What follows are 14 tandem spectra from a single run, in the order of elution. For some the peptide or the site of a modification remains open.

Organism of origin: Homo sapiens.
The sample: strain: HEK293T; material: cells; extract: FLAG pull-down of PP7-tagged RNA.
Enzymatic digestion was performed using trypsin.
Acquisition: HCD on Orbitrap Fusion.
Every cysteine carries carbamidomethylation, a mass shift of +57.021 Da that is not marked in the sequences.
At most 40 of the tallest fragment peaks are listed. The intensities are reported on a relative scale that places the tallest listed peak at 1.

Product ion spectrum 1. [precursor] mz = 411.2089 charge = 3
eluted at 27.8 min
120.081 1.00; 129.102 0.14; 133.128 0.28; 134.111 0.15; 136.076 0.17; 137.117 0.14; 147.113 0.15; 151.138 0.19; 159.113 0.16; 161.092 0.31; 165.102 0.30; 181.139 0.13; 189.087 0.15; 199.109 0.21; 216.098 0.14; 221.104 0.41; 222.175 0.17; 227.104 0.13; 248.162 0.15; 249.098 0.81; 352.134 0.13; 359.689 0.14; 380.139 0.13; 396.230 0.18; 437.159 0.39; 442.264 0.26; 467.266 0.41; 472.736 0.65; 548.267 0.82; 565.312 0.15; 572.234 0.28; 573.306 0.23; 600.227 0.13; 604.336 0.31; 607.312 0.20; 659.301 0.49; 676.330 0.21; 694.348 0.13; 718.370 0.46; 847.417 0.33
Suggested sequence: TSVPENHAQSR(+6.02) (99%)
Modified residues: a heavy SILAC label on R11 | Monoisotopic mass: 1230.6048 Da | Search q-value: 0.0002
What each peak is: a2 161.092, y1 181.139, b2 189.087, y6(2+) 359.689, y3 396.230, y4 467.266, y8(2+) 472.736, y6 718.370, y7 847.417

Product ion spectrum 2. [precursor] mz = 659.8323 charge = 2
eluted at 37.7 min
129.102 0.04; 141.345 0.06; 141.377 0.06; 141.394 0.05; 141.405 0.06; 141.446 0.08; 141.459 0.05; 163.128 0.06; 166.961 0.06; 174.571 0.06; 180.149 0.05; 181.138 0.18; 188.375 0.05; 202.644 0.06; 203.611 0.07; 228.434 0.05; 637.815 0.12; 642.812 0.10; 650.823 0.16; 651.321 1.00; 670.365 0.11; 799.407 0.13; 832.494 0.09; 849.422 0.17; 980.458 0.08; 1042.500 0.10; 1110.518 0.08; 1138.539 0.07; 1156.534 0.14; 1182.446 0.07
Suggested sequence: R(+6.02)NNEETVMSAR(+6.02) (99%)
Modified residues: a heavy SILAC label on R1 and a heavy SILAC label on R11 | Monoisotopic mass: 1317.6498 Da | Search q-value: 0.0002
What each peak is: y1-18 163.128, y1 181.138, prec-18(2+) 650.823, prec-17(2+) 651.321, y6 670.365, y7 799.407, b7 849.422, b8 980.458, y9 1042.500, b10 1138.539, y10 1156.534

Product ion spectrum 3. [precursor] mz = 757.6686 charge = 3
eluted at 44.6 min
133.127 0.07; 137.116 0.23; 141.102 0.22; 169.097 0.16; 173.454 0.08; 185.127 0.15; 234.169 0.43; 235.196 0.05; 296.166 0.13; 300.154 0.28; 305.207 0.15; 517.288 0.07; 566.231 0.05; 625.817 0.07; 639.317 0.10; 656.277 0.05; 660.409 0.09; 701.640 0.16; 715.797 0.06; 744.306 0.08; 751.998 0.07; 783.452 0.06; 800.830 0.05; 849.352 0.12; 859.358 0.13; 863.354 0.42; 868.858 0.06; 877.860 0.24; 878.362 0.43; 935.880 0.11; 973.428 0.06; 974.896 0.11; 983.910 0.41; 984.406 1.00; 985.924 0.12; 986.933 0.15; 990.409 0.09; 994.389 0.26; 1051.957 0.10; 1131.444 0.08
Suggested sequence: APK(+8.01)PDGPGGGPGGSHMGGNYGDDR(+10.01) (90%)
Modified residues: a heavy SILAC label on K3 and a heavy SILAC label on R24 | Monoisotopic mass: 2269.9890 Da | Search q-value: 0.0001
What each peak is: a2 141.102, b2 169.097, y1 185.127, internal PK(+8.01) 234.169, y2 300.154, b3 305.207, b5 517.288, y10(2+) 566.231, b15(2+) 639.317, y21(3+) 656.277, y22(3+) 701.640, prec-17(3+) 751.998, y17(2+) 800.830, y18(2+) 849.352, y8 863.354, y19-18(2+) 868.858, y19(2+) 877.860, y19(2+) iso1 878.362, y21-18(2+) 974.896, y21(2+) 983.910, y9 994.389, y22(2+) 1051.957, y10 1131.444

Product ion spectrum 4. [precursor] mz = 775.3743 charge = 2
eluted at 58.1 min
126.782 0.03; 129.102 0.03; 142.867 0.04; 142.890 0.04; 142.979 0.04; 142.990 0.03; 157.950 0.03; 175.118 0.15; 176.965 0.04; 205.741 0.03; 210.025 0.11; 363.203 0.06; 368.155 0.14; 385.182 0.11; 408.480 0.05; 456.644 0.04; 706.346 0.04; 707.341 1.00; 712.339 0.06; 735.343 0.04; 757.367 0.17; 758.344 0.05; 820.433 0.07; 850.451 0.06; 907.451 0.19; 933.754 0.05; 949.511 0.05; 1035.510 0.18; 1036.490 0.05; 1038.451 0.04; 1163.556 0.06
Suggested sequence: LGDTQQSIPGNEER(+6.02) (80%)
What each peak is: y6 707.341, b7-18 712.339, y7 820.433, y8 907.451, y9 1035.510, y10 1163.556

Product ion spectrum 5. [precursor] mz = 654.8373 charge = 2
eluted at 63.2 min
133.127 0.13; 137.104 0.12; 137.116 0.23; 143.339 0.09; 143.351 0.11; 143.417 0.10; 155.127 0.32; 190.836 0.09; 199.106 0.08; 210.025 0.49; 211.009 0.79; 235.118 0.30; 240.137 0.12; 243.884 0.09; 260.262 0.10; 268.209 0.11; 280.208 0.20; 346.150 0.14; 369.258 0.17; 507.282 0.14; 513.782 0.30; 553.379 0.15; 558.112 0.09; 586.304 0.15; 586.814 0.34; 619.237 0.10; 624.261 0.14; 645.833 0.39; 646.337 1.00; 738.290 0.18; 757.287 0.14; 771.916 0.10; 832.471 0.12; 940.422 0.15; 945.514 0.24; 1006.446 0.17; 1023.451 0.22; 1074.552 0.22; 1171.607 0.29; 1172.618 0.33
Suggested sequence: HPENYDLATLK(+8.01) (99%)
Modified residues: a heavy SILAC label on K11 | Monoisotopic mass: 1307.6601 Da | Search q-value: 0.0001
What each peak is: y1-18 137.116, y1 155.127, b2 235.118, y2 268.209, b3-18 346.150, y3 369.258, y5 553.379, y10(2+) 586.304, internal PENYD 619.237, prec-18(2+) 645.833, b6-18 738.290, b8 940.422, y8 945.514, b9-18 1023.451, y9 1074.552, y10 1171.607, y10 iso1 1172.618

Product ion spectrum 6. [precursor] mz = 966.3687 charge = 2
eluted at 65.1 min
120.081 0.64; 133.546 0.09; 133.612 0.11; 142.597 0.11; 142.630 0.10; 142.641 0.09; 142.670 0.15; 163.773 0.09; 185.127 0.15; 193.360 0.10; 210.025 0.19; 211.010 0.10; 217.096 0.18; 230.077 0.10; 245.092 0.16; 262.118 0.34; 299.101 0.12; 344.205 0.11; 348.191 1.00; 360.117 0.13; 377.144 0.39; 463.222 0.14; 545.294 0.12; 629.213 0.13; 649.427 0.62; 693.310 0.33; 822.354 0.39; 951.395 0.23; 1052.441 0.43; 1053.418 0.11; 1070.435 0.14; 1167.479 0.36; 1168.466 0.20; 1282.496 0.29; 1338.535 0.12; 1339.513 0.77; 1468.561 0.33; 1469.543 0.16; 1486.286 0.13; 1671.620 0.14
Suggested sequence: FNDSEGDDTEETEDYR(+10.01) (99%)
Modified residues: a heavy SILAC label on R16 | Monoisotopic mass: 1930.7216 Da | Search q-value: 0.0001
What each peak is: immonium F 120.081, y1 185.127, internal ND 230.077, b2-17 245.092, b2 262.118, y2 348.191, b3-17 360.117, b3 377.144, y3 463.222, y5 693.310, y6 822.354, y7 951.395, y8 1052.441, y9 1167.479, y10 1282.496, y11 1339.513, y12 1468.561, b13 1469.543

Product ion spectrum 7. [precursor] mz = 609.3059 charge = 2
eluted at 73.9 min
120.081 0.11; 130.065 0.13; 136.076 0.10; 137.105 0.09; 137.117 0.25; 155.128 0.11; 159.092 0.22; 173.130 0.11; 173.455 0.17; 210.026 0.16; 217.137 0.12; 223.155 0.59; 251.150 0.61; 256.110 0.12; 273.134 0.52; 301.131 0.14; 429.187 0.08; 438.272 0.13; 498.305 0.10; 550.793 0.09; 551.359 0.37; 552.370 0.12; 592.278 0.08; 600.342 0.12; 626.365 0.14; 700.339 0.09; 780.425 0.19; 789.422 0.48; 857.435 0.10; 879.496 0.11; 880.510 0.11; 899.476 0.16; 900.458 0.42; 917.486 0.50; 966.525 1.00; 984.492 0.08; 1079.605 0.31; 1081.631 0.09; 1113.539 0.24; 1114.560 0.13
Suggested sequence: NWQYQETIK(+8.01) (99%)
Modified residues: a heavy SILAC label on K9 | Monoisotopic mass: 1216.5968 Da | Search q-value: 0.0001
What each peak is: immonium Y 136.076, y1-18 137.117, y1 155.128, immonium W 159.092, a2 273.134, b2 301.131, b3 429.187, y4 498.305, y5 626.365, y6 789.422, y7-18 899.476, y7-17 900.458, y7 917.486

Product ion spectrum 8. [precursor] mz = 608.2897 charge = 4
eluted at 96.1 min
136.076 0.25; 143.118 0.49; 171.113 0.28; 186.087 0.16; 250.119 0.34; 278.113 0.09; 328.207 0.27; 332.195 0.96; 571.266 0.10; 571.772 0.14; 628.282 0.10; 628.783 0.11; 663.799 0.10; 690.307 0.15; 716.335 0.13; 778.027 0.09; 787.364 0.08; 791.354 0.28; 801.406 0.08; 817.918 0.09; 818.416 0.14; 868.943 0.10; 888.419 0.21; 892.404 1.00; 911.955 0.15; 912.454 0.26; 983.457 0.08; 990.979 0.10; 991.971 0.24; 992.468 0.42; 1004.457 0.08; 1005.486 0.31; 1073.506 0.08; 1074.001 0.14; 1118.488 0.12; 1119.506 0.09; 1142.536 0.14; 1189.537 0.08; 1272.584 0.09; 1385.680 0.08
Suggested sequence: VANYCSTHLLEHITTNEDFR(+10.01) (99%)
Modified residues: a heavy SILAC label on R20 | Monoisotopic mass: 2429.1309 Da | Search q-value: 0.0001
What each peak is: immonium Y 136.076, a2 143.118, b2 171.113, internal AN 186.087, internal NY-28 250.119, internal NY 278.113, y2 332.195, b10-18(2+) 571.266, y9(2+) 571.772, y5 690.307, y6 791.354, y13(2+) 817.918, y13(2+) iso1 818.416, y7 892.404, y15(2+) 911.955, y15(2+) iso1 912.454, b17-18(2+) 983.457, y16(2+) 991.971, b17(2+) 992.468, y8 1005.486, y17(2+) 1073.506, y17(2+) iso1 1074.001, y9 1142.536

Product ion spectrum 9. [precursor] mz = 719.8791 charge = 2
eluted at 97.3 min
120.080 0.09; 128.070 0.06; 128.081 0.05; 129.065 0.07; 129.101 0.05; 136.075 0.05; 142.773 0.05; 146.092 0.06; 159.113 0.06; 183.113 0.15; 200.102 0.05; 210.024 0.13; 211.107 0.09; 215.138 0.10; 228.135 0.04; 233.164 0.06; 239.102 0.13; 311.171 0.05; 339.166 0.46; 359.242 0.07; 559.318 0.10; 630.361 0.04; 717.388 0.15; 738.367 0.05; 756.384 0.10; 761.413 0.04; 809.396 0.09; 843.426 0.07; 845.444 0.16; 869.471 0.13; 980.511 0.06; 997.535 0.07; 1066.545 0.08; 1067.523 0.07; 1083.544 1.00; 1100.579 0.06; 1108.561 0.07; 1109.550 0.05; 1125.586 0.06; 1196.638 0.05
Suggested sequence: ELAQQIEEETIK(+8.01) (90%)
Modified residues: a heavy SILAC label on K12 | Monoisotopic mass: 1437.7442 Da | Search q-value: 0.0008
What each peak is: a2 215.138, y6-18 738.367, y6 756.384, y7 869.471, y8-17 980.511, y8 997.535, y9-17 1108.561, y9 1125.586, y10 1196.638

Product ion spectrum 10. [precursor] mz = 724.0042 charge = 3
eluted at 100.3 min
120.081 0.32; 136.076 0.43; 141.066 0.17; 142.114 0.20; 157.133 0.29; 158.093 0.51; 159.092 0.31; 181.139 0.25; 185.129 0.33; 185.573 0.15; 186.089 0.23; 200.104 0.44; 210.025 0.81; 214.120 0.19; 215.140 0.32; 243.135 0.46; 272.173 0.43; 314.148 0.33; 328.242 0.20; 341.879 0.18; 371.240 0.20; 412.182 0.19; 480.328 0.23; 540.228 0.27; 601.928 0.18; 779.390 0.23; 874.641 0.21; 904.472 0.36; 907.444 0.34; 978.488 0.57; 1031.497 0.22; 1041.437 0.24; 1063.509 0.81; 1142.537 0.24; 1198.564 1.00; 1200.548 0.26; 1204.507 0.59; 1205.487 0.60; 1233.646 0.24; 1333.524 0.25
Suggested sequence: NAQAIEDMVGYAQETQHEK(+8.01) (90%)
Modified residues: a heavy SILAC label on K19 | Monoisotopic mass: 2168.9888 Da | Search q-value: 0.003
What each peak is: immonium Y 136.076, a2 158.093, b2 186.089, b3 314.148, y6 779.390, y7 907.444, y8 978.488, y10 1198.564

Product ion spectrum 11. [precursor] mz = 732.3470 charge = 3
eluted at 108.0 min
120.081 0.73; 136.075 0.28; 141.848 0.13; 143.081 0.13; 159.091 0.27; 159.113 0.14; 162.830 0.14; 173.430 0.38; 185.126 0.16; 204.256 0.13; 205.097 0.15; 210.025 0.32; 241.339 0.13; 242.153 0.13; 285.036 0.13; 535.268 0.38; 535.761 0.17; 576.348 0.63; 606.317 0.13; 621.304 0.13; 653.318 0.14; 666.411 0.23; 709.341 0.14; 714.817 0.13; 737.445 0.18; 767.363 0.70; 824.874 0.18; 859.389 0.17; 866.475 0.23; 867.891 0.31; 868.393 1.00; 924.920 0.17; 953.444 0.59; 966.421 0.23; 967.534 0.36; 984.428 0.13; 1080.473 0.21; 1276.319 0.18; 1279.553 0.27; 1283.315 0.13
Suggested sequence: AAFGISDSYVDGSSFDPQR(+10.01)R(+10.01) (90%)
Modified residues: a heavy SILAC label on R19 and a heavy SILAC label on R20 | Monoisotopic mass: 2194.0194 Da | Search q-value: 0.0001
What each peak is: immonium F 120.081, immonium Y 136.075, b2 143.081, y1 185.126, internal FG 205.097, y9(2+) 535.268, y4 576.348, y13(2+) 767.363, y14(2+) 824.874, y15-18(2+) 859.389, y15(2+) 868.393, y17(2+) 953.444

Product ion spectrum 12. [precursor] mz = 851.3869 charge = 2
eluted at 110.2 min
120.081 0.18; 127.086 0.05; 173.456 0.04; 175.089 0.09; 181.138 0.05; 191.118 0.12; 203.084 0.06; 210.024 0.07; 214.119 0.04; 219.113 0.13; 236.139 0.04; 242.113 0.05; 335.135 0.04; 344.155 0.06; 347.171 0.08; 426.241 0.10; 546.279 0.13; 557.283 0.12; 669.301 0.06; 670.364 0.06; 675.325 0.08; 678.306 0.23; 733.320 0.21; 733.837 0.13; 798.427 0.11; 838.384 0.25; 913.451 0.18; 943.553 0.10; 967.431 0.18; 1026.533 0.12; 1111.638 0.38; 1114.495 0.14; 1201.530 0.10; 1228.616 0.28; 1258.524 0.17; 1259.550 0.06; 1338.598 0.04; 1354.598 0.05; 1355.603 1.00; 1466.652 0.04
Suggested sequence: FAQPGSFEYEYAMR(+6.02) (99%)
Modified residues: a heavy SILAC label on R14 | Monoisotopic mass: 1700.7600 Da | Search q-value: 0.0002
What each peak is: immonium F 120.081, internal AM-28 175.089, y1 181.138, a2 191.118, internal AM 203.084, b2 219.113, internal PGS 242.113, b3 347.171, y4 546.279, y11-18(2+) 669.301, y5 675.325, y11(2+) 678.306, y12-18(2+) 733.320, y6 838.384, y7 967.431, y8 1114.495, y9 1201.530, y11 1355.603, y12-17 1466.652

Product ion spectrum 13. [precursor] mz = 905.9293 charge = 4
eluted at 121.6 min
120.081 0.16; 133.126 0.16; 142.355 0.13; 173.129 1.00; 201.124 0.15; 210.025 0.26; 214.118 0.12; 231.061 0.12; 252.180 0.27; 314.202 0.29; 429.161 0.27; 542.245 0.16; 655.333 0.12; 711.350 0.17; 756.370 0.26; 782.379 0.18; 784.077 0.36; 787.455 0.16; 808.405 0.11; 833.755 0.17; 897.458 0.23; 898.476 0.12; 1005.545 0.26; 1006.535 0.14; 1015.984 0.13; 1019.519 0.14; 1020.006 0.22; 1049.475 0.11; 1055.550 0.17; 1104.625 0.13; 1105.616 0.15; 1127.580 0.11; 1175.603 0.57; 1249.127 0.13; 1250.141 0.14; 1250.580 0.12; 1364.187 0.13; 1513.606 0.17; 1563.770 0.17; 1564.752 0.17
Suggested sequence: SIDDTSNFDEFPESDILK(+4.03)PTVATSNHPETDYK(+4.03) (60%)
What each peak is: immonium F 120.081, y1-18 133.126, a2 173.129, b2 201.124, internal DD 231.061, y2 314.202, internal PESD 429.161, internal PESDI 542.245, internal PESDIL 655.333, y6 756.370, y14(2+) 782.379, y21(3+) 784.077, y21(2+) 1175.603, y22(2+) 1249.127, y14 1563.770

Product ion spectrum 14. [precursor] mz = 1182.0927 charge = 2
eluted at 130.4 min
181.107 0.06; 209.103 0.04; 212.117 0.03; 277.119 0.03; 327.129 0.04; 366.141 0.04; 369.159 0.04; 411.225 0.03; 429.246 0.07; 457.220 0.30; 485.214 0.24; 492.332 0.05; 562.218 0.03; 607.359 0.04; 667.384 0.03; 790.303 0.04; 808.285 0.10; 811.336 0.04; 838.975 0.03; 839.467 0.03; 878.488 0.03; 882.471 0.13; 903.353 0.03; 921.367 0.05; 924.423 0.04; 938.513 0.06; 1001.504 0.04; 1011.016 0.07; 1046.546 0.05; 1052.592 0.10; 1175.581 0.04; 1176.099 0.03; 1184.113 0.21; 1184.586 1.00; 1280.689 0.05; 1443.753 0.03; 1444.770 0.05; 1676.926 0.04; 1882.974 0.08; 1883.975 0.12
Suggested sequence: FEAHPNDLYVEGLPENIPFR(+6.02) (60%)
What each peak is: b2 277.119, a4 457.220, b4 485.214, b7 811.336, y7 878.488, y15-18(2+) 882.471, b8 924.423